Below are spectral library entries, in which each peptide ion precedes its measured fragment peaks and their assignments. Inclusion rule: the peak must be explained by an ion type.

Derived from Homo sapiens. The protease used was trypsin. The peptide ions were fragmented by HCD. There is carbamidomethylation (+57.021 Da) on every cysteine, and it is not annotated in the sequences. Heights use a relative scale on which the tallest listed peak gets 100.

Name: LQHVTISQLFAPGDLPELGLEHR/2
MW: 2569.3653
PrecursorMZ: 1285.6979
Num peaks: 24
110.072 37 H immonium
175.119 27 y1
209.141 14 internal-HV-CO
237.136 15 internal-HV
312.177 30 y2
379.209 79 b3
450.280 14 a4
478.275 49 b4
561.313 34 b5-H2O
579.329 16 b5
674.395 27 b6-H2O
692.407 9 b6
761.437 7 b7-H2O
907.498 14 b8
950.509 15 y8
1020.581 14 b9
1063.593 58 y9
1167.655 13 b10
1238.673 15 b11
1332.701 100 y12
1403.725 34 y13
1550.776 30 y14
1663.876 12 y15
1878.963 24 y17
P(correct): 90%

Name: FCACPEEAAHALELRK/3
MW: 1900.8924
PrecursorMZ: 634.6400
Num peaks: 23
110.072 16 H immonium
120.081 100 F immonium
129.103 45 y1-H2O
130.087 20 y1-NH3
133.044 11 C(cam) immonium
147.113 33 y1
204.081 13 internal-CA-CO
215.139 15 internal-LE-CO
227.103 13 internal-PE
232.076 16 internal-CA
243.135 19 internal-LE
280.111 14 a2
308.107 46 b2
356.144 10 internal-PEE
379.143 15 b3
392.104 12 internal-CAC
416.299 14 y3
658.428 10 y5
729.463 23 y6
866.514 19 y7
937.565 10 y8
1008.600 10 y9
1363.731 18 y12
P(correct): 99%